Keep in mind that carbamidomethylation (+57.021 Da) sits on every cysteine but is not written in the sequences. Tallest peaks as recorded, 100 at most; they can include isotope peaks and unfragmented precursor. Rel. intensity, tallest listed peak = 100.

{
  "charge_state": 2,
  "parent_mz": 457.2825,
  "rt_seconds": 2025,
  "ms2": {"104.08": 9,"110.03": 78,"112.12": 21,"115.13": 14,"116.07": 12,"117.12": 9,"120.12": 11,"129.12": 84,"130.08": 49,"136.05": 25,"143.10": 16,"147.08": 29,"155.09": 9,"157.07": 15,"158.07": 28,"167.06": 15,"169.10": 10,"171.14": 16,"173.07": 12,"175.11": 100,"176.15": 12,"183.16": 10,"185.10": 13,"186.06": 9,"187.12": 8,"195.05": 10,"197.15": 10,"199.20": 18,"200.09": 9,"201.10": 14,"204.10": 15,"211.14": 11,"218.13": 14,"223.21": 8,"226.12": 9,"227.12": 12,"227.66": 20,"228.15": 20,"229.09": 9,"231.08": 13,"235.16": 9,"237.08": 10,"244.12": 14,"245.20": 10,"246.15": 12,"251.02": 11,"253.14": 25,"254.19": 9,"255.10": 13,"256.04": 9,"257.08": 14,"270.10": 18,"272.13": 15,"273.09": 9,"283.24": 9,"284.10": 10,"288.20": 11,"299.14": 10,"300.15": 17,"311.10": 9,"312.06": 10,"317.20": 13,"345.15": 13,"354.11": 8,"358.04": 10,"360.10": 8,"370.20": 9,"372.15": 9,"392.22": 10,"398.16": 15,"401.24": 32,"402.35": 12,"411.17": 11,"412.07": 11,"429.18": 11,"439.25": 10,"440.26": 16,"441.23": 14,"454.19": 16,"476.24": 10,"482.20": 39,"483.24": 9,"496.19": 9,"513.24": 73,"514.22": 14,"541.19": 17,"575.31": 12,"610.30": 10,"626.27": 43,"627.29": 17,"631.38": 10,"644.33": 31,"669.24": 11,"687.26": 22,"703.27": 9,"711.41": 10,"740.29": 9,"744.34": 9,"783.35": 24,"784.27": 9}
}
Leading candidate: IRQDIIR 0.95
Calculated monoisotopic mass: 912.5505 Da | Backbone bonds with an ion: 5 of 6 | Observed mass: 912.550 Da
Fragment annotation: y1 (175.11), y2 (288.20), y3 (401.24), y5 (644.33), b3 (398.16), b4 (513.24), b5 (626.27), y1-18 (157.07), y1-17 (158.07), b2-17 (253.14), b4-17 (496.19), a3 (370.20), y3+i (402.35), b4+i (514.22)

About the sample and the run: The analysed material came from Escherichia coli. The proteins had been digested by trypsin. Instrument for these spectra: Orbitrap Fusion Lumos. Low-resolution MS/MS; allow 0.5 m/z on fragment masses.